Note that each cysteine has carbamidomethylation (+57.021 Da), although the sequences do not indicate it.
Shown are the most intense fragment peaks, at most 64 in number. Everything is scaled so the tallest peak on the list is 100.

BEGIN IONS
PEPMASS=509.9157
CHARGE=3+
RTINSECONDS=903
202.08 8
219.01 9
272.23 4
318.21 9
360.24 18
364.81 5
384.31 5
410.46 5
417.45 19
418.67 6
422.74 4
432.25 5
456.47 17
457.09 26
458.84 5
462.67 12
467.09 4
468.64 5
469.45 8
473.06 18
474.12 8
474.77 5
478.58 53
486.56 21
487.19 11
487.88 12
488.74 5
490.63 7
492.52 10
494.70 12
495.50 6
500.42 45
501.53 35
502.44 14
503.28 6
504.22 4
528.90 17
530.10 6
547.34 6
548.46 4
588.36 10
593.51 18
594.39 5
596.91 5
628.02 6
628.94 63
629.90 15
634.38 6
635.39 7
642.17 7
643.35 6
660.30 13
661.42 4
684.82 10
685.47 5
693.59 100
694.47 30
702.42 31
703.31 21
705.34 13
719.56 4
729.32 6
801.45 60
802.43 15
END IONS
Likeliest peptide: AAEAENVDM[+15.9949]RLHR
Chance of being right: 98%
Competing matches: nothing close
Mods: oxidation on M9
Calculated mass: 1526.7260 Da
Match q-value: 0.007
Protein: Translation initiation factor IF-2 (infB, P65133)
Location: 575-587
Observed mass: 1526.725 Da
Residues the ladder does not order: N6-R13
What each peak is: y8²⁺ = 528.90, y9²⁺ = 593.51, y10²⁺ = 628.94, y11²⁺ = 693.59, y12³⁺ = 486.56, b3 = 272.23, y11³⁺ or y7-H2O²⁺ = 462.67

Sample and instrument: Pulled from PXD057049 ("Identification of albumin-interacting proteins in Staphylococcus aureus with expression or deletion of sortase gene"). Species: Staphylococcus aureus. Conditions of this sample: genotype: wild type; treatment: albumin bait; extract: albumin pull-down. Cleavage enzyme: trypsin. MS instrument: LTQ Orbitrap Elite | fragmentation: CID. Low-resolution MS/MS; allow 0.5 m/z on fragment masses.